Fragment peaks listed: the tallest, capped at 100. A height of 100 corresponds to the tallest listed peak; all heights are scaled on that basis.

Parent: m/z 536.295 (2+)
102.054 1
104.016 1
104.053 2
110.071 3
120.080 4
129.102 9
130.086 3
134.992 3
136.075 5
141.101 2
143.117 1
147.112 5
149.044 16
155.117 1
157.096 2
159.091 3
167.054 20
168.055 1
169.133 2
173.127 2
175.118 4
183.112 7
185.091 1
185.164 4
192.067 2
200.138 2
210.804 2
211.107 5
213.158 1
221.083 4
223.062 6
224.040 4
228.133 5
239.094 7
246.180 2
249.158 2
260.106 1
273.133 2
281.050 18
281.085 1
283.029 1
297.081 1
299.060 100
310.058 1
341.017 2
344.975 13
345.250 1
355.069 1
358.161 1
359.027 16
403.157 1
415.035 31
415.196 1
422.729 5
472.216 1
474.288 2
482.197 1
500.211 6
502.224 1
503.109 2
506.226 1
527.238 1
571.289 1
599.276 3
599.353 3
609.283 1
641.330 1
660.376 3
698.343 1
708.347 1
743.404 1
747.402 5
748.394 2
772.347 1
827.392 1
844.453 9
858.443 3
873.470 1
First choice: LNPSWEVVK
Posterior probability: 90%
Chemical formula: C50H78N12O14
Cleavages seen: 7 of 8
Order taken from the database: L1-N2
Peak assignments:
mz,ion
102.05,E immonium
129.10,y1-H2O
130.09,y1-NH3
147.11,y1
159.09,W immonium
200.14,a2
211.11,b2-NH3
228.13,b2
246.18,y2
345.25,y3
422.73,y7 2+
474.29,y4
660.38,y5
747.40,y6
844.45,y7

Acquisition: Digestion was done with trypsin. Instrument = Q Exactive HF.